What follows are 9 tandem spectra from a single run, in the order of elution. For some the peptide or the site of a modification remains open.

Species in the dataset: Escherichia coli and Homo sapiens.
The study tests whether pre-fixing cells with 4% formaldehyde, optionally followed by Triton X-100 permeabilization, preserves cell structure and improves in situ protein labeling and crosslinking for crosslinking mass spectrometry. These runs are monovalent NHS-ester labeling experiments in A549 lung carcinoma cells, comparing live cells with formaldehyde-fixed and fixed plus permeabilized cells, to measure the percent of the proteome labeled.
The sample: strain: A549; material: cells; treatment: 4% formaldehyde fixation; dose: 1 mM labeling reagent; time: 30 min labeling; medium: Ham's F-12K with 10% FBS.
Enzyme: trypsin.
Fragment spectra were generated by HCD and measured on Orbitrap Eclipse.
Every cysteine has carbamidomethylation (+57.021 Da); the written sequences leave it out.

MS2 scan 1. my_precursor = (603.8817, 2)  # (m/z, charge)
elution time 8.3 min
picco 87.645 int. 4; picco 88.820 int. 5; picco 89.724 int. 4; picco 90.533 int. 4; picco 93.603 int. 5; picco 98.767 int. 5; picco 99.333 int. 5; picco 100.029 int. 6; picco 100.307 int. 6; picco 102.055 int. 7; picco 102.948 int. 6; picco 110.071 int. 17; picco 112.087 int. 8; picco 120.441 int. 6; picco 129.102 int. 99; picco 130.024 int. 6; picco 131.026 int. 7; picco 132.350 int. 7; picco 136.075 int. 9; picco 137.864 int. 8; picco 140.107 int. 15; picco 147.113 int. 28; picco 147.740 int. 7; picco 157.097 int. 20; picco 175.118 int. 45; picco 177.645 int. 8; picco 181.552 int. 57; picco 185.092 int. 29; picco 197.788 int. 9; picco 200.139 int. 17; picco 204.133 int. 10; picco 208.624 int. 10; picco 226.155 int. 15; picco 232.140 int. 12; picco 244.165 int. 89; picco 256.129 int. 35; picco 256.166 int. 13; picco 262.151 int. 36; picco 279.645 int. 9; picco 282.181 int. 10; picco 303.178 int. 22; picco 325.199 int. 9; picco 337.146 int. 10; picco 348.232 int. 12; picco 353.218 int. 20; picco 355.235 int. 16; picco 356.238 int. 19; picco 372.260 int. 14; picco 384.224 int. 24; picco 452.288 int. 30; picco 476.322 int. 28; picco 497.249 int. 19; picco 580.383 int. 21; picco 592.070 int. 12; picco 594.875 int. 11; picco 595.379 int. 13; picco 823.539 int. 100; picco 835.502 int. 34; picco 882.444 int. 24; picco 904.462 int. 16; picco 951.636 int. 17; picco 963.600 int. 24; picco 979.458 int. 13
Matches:
  SPAKPK[Propionyl]AVKPK	very likely, 85%
Mods: propionylation on K6 | Mass error: -0.6 ppm | Intensity explained: 59%
Peak labels: y7 = 823.539 | y1-H2O = 129.102 | y2 = 244.165 | b3 = 256.129 | b8 = 835.502 | int. PK[Propionyl]AV = 452.288 | b2 = 185.092 | y8²⁺ = 476.322 | y1 = 147.113 | b9 = 963.600 | b4 = 384.224 | int. PK[Propionyl]AVK = 580.383 | a2 = 157.097 | int. PK[Propionyl]A = 353.218 | int. AK = 200.139 | y8 = 951.636 | y3-NH3 = 355.235 | y2-H2O = 226.155 | y3 = 372.260 | int. K[Propionyl]A = 256.166 | precursor-H2O²⁺ isotope = 595.379 | precursor-H2O²⁺ = 594.875 | int. PK[Propionyl] = 282.181

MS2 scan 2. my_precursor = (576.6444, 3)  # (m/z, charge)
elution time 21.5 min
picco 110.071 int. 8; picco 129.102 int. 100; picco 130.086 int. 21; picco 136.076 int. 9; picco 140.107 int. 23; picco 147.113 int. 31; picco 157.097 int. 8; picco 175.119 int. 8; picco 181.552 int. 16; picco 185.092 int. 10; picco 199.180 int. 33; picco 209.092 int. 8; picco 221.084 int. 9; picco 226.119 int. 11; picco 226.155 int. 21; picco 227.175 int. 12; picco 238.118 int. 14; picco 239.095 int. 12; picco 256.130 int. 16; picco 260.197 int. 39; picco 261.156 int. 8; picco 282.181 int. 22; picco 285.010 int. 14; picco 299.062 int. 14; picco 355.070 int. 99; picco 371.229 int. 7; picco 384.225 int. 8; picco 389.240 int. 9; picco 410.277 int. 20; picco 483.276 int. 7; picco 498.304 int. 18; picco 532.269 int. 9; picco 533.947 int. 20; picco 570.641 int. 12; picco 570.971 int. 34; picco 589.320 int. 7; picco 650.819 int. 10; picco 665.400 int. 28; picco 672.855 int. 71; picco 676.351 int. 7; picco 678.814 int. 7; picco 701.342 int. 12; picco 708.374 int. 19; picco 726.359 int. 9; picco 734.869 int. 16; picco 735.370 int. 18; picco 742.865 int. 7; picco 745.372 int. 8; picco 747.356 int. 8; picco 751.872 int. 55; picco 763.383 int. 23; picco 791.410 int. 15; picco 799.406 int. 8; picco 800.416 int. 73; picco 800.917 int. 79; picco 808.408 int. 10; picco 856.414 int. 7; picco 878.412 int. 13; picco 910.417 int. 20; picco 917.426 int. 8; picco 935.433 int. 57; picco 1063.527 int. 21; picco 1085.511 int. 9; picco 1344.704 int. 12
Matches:
  KPSAPK[Propionyl]KGDSSAEELK	very likely, 90%
Mods: propionylation on K6 | Mass error: +0.7 ppm | Intensity explained: 66%
Peak labels: y1-H2O = 129.102 | y15²⁺ isotope = 800.917 | y15²⁺ = 800.416 | y12²⁺ = 672.855 | y9 = 935.433 | y2 = 260.197 | precursor-NH3³⁺ = 570.971 | y1 = 147.113 | b6 = 665.400 | y7 = 763.383 | int. PK[Propionyl] = 282.181 | y1-NH3 = 130.086 | b2 = 226.155 | y10 = 1063.527 | y15³⁺ = 533.947 | int. PK[Propionyl]K = 410.277 | y13²⁺ = 708.374 | b14²⁺ isotope = 735.370 | b14²⁺ = 734.869 | int. PSA = 256.130 | b15²⁺ = 791.410 | int. PSA-H2O = 238.118 | y8 = 878.412 | y12 = 1344.704 | precursor-H2O³⁺ = 570.641 | int. PS = 185.092 | y10²⁺ = 532.269 | y3 = 389.240 | b14-NH3²⁺ = 726.359 | b3²⁺ = 157.097 | b4 = 384.225 | y7-H2O = 745.372 | y9-H2O = 917.426 | b9²⁺ = 483.276 | y6 = 676.351 | y5 = 589.320 | y3-H2O = 371.229

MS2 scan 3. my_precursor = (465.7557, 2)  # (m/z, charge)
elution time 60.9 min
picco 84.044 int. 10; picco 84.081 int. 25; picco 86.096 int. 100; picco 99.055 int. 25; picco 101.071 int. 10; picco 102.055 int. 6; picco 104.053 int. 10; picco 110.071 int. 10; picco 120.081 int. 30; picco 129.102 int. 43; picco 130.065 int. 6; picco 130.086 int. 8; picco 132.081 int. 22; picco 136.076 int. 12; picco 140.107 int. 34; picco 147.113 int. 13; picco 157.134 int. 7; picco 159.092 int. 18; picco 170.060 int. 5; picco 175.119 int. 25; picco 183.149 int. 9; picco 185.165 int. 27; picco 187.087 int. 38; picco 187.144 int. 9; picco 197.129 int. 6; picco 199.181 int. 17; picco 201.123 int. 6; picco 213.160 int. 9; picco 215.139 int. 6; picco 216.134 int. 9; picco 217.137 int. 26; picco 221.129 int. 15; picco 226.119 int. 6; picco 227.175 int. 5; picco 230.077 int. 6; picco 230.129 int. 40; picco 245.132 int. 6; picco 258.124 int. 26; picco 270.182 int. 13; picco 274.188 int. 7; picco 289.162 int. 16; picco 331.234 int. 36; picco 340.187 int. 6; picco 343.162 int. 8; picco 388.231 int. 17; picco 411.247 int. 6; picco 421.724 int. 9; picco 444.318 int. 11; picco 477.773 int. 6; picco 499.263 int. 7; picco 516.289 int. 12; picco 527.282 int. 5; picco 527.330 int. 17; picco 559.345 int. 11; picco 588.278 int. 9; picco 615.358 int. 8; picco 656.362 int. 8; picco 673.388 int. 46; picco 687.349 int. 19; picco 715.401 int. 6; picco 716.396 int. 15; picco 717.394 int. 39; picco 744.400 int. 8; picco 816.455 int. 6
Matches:
  AWNDIK[Propionyl]K	very likely, 90%
Mods: propionylation on K6 | Mass error: -0.2 ppm | Intensity explained: 39%
Peak labels: immonium L/I = 86.096 | y5 = 673.388 | y1-H2O = 129.102 | a2 = 230.129 | y2 = 331.234 | b2 = 258.124 | immonium K-NH3 = 84.081 | immonium W = 159.092 | y1 = 147.113 | y3 = 444.318 | y4 = 559.345 | y6-NH3²⁺ = 421.724 | y1-NH3 = 130.086 | y5-NH3 = 656.362 | int. NDI = 343.162 | int. NDIK[Propionyl] = 527.282

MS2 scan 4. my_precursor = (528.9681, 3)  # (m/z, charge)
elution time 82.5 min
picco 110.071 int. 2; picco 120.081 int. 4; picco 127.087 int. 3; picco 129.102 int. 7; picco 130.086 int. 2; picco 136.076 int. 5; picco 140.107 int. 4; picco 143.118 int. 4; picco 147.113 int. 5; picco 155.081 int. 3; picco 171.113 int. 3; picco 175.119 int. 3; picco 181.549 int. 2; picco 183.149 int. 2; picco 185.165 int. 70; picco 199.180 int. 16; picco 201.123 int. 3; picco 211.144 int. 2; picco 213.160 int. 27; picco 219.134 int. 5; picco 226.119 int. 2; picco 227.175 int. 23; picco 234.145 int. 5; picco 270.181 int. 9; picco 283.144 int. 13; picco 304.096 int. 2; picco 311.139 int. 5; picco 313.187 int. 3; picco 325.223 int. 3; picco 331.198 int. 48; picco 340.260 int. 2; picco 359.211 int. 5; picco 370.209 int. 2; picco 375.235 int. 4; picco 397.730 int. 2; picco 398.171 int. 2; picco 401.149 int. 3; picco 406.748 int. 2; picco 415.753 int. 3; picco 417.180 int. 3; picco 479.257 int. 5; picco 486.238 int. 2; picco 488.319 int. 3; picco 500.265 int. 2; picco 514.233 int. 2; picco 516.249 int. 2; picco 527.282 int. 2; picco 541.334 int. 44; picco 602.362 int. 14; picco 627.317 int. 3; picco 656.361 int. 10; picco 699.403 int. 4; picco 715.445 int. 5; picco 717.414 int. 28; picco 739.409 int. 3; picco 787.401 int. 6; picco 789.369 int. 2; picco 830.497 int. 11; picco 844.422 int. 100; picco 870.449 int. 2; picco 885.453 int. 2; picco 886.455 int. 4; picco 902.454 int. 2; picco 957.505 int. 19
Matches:
  NKPTK[Propionyl]NMINIISR	long shot, 35%
Peak labels: y5 = 602.362 | y6 = 715.445 | y3 = 375.235 | y1 = 175.119 | b5²⁺ = 313.187 | b6 = 739.409 | y4 = 488.319 | b7 = 870.449 | b6²⁺ = 370.209 | b2-NH3 = 226.119

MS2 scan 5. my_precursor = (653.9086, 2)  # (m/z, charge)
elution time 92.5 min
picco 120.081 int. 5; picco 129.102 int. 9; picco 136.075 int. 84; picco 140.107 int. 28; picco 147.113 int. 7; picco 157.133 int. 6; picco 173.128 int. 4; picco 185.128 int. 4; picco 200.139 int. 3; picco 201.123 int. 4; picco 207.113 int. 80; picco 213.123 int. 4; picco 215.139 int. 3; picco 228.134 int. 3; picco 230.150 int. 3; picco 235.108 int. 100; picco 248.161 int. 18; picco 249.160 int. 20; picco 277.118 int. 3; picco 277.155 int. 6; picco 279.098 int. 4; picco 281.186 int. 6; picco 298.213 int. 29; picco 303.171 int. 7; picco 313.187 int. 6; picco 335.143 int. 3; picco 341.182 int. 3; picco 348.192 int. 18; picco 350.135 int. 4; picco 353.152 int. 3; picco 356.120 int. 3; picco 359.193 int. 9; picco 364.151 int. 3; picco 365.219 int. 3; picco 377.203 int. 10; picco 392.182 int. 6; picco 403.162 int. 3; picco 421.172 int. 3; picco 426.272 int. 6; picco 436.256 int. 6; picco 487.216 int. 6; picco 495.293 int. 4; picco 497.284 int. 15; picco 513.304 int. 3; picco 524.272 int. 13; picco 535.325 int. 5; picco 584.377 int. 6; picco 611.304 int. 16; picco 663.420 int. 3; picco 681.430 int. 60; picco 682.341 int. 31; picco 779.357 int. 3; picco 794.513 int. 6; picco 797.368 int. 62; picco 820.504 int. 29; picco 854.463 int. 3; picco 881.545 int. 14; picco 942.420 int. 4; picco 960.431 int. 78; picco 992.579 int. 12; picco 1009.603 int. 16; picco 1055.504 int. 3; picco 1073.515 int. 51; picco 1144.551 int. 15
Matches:
  LK[Propionyl]QSLPPGLAVK	very likely, 90%
Mods: propionylation on K2 | Mass error: +0.5 ppm | Intensity explained: 19%
Peak labels: y7 = 681.430 | b2 = 298.213 | y10 = 1009.603 | y9 = 881.545 | y10-NH3 = 992.579 | y1-H2O = 129.102 | y1 = 147.113 | b3 = 426.272 | b2-NH3 = 281.186 | int. PPGLA = 436.256 | y8 = 794.513 | y6 = 584.377 | int. PPGLAV = 535.325 | b4-H2O = 495.293 | b4 = 513.304 | int. LPPG = 365.219

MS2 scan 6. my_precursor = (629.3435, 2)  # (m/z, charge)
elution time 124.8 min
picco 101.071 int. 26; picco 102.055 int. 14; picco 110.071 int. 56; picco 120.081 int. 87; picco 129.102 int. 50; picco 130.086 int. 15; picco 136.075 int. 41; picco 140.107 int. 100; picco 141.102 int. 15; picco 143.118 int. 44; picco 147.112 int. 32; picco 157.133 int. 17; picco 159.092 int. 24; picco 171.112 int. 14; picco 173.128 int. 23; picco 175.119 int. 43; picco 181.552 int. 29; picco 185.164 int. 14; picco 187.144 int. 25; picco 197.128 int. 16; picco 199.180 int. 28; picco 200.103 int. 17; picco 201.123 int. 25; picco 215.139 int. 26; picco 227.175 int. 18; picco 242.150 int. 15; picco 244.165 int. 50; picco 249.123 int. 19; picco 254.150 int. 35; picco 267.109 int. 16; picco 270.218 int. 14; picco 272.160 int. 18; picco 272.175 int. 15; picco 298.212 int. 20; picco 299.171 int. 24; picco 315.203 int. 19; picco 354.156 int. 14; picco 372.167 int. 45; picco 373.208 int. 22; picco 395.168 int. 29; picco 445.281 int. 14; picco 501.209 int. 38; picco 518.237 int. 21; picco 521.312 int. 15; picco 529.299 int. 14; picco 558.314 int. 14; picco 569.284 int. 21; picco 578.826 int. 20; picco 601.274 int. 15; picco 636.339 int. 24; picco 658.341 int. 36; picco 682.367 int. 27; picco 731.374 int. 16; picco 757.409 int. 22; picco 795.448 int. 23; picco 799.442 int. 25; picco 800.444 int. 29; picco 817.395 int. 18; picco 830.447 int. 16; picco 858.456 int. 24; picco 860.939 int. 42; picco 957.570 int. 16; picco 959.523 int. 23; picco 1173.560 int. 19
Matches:
  K[Propionyl]GGKVTGDSQPK	toss-up, 40%
Peak labels: y2 = 244.165 | y1-H2O = 129.102 | y1 = 147.112 | immonium Q = 101.071 | b3 = 299.171 | y9 = 959.523 | a1 = 157.133 | y1-NH3 = 130.086 | b2 = 242.150

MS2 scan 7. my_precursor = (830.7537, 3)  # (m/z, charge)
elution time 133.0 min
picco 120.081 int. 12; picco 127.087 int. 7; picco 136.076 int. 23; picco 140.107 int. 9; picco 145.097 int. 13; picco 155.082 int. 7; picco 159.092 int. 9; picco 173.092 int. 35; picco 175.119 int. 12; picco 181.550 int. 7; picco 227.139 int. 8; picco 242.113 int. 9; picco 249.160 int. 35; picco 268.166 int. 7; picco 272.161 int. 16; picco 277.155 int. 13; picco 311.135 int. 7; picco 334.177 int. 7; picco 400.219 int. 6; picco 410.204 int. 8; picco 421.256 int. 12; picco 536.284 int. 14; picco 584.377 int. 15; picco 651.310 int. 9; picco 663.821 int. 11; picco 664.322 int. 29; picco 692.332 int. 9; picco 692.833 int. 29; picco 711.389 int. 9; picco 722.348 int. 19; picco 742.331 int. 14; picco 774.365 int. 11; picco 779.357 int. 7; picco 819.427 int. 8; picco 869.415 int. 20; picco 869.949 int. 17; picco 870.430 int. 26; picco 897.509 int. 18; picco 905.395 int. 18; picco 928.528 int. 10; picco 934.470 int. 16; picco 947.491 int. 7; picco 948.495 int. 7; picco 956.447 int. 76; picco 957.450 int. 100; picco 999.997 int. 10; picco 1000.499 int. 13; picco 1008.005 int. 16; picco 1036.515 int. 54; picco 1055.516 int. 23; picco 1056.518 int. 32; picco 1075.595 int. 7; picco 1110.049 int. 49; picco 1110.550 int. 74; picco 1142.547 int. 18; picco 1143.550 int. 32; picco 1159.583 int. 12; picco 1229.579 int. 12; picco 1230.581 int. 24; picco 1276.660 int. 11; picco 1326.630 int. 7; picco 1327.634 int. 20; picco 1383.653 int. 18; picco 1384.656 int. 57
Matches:
  TAVFGFETSEAK[Propionyl]GPDGMALPRPR	likely, 75%
Peak labels: b21²⁺ isotope = 1110.550 | y19²⁺ = 1036.515 | b21²⁺ = 1110.049 | b2 = 173.092 | y8 = 897.509 | y16²⁺ = 869.949 | y17²⁺ = 934.470 | y18²⁺ = 1008.005 | b3 = 272.161 | a2 = 145.097 | y21²⁺ = 1159.583 | y1 = 175.119 | immonium F = 120.081 | y13²⁺ = 711.389 | y15²⁺ = 819.427 | b2-H2O = 155.082

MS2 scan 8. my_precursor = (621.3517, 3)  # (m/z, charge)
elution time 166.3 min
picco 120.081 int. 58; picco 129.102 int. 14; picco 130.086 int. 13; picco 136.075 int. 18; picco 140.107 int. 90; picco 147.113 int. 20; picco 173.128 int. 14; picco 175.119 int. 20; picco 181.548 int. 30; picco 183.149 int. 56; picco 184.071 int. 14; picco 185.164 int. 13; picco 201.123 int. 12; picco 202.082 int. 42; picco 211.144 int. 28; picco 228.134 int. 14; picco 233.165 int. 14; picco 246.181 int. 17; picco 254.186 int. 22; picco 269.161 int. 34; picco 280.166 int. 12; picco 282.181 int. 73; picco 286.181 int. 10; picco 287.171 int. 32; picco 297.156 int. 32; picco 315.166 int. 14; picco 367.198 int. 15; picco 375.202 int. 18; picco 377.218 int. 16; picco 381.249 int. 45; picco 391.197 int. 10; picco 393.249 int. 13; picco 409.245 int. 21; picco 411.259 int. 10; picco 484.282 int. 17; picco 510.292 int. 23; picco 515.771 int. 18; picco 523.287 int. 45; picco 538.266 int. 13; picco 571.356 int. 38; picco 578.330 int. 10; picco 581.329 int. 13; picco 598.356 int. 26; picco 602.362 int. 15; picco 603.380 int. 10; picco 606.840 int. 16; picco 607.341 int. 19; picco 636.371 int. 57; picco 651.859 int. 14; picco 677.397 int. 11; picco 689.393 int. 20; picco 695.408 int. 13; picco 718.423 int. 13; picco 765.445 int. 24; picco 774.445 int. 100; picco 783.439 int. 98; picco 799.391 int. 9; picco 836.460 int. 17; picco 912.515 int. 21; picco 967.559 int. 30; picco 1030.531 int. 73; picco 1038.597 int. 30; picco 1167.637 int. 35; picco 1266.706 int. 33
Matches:
  GGSLPK[Propionyl]VEAK[Propionyl]FINYVK	very likely, 90%
Mods: propionylation on K6 and propionylation on K10 | Mass error: -0.9 ppm | Intensity explained: 66%
Peak labels: y12²⁺ = 774.445 | y6 = 783.439 | int. PK[Propionyl] = 282.181 | immonium F = 120.081 | y5 = 636.371 | int. LP-CO = 183.149 | int. PK[Propionyl]V = 381.249 | y4 = 523.287 | b3 = 202.082 | y9 = 1167.637 | y10 = 1266.706 | b4-H2O = 297.156 | a4 = 287.171 | y7 = 967.559 | y8 = 1038.597 | int. LP = 211.144 | y12-H2O²⁺ = 765.445 | int. PK[Propionyl]VE = 510.292 | int. PK[Propionyl]-CO = 254.186 | y3 = 409.245 | y1 = 147.113 | int. FIN = 375.202 | immonium Y = 136.075 | y7²⁺ = 484.282 | y2 = 246.181 | b4 = 315.166 | int. IN = 228.134 | y1-H2O = 129.102 | int. SL-CO = 173.128 | b3-H2O = 184.071 | int. FINY = 538.266 | y1-NH3 = 130.086 | int. PK[Propionyl]VEA = 581.329 | b7 = 695.408 | int. SL = 201.123 | b7-H2O = 677.397 | b6-H2O = 578.330 | int. INY = 391.197

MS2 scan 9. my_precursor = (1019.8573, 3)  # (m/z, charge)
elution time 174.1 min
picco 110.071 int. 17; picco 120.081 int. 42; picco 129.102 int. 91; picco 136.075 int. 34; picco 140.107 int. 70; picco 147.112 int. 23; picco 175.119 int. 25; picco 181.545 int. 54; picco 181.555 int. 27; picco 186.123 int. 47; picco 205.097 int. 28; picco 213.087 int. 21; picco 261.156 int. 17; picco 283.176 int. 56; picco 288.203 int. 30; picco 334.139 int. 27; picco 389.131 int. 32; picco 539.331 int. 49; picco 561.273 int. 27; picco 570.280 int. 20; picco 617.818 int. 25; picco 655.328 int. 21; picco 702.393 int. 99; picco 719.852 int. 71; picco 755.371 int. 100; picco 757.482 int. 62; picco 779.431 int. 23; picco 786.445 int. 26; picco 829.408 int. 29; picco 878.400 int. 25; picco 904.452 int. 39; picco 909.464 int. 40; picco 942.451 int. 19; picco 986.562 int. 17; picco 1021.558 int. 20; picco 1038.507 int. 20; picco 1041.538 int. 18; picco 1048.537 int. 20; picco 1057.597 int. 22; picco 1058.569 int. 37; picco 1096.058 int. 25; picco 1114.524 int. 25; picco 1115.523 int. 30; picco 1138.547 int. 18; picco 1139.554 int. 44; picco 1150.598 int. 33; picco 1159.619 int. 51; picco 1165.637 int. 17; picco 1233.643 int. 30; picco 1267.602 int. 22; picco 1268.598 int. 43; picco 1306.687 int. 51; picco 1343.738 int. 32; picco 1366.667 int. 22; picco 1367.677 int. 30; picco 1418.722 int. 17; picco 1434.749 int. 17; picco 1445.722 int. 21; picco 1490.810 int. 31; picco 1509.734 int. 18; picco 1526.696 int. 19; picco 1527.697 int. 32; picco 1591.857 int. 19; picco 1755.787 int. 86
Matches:
  K[Propionyl]SISHYHETLGEALQGVELEFSGLDIK at M+1	likely, 70%
  [Propionyl]-KSISHYHETLGEALQGVELEFSGLDIK at M+1	long shot, 5%
Same sequence; the site is what is uncertain.
Peak labels for the leading candidate: b13²⁺ = 755.371 | y1-H2O = 129.102 | b12²⁺ = 719.852 | y12 = 1306.687 | b9 = 1139.554 | immonium F = 120.081 | b7 = 909.464 | b16²⁺ = 904.452 | immonium Y = 136.075 | y10 = 1150.598 | b9-H2O²⁺ = 561.273 | b10-H2O²⁺ = 617.818 | y1 = 147.112 | y7 = 779.431 | b11²⁺ = 655.328 | b9²⁺ = 570.280 | b8 = 1038.507 | y9 = 1021.558 | b13 = 1509.734 | y13 = 1434.749 | immonium H = 110.071